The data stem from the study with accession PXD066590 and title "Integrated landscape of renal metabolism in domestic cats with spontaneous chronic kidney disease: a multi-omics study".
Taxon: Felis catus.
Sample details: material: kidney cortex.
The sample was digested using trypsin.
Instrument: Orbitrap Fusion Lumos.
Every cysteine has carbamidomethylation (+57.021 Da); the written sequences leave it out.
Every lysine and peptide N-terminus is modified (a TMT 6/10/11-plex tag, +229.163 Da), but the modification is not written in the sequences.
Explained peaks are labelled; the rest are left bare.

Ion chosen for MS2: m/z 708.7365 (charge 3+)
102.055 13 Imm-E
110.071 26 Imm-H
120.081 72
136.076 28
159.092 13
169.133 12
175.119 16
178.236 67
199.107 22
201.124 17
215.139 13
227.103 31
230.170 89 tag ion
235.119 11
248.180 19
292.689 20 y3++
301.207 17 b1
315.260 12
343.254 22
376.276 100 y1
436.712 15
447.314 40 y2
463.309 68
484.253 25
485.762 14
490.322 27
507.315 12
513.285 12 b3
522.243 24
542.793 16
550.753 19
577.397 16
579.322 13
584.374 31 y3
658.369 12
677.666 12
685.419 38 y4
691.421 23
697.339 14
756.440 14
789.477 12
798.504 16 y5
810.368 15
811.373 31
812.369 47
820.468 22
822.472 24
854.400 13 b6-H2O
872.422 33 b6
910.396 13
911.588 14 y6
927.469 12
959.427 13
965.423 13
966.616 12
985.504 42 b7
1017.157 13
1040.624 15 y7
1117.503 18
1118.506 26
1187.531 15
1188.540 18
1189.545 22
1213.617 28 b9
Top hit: APDEETLVELLTHAK
How sure: 0.99
Close rivals: n/a
PTMs: only the fixed ones
Monoisotopic mass: 2123.1880 Da
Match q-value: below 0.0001
Order not shown by the fragments: P2-D3, E4-T6